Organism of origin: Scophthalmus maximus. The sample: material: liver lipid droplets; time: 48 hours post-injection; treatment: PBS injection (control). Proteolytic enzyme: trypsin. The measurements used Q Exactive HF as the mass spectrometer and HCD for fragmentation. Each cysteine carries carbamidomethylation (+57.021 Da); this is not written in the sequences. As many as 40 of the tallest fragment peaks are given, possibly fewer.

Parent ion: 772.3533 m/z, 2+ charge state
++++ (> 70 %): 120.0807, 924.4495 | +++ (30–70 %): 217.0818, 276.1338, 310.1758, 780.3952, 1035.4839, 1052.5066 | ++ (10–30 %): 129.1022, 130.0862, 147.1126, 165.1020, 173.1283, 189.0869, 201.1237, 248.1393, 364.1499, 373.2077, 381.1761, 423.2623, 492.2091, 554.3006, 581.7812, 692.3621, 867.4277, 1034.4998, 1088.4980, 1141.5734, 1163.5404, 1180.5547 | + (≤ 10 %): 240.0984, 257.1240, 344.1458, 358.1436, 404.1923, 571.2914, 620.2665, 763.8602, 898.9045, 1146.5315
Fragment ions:
147.1126,y1 +K
310.1758,y2 +Y
423.2623,y3 +L
554.3006,y4 +M
780.3952,y6 +PE
867.4277,y7 +S
924.4495,y8 +G
1052.5066,y9 +Q
1180.5547,y10 +Q
217.0818,b2 +TD
364.1499,b3 +F
492.2091,b4 +Q
620.2665,b5 +Q
129.1022,y1-H2O
130.0862,y1-NH3
1034.4998,y9-H2O
1035.4839,y9-NH3
1163.5404,y10-NH3
581.7812,y10-H2O++
189.0869,a2
248.1393,internal FQ-CO
257.1240,internal QQ
276.1338,internal FQ
358.1436,internal PEM
404.1923,internal FQQ
120.0807,imm F
Proposed sequence: TDFQQGSPEMLYK
Estimated confidence: fairly confident, 90%
Mods: none
Elemental formula: C68H102N16O23S
Error: -6.7 ppm
Bond coverage: 10 of 12
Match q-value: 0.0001
Order not shown by the fragments: T1-D2, P8-E9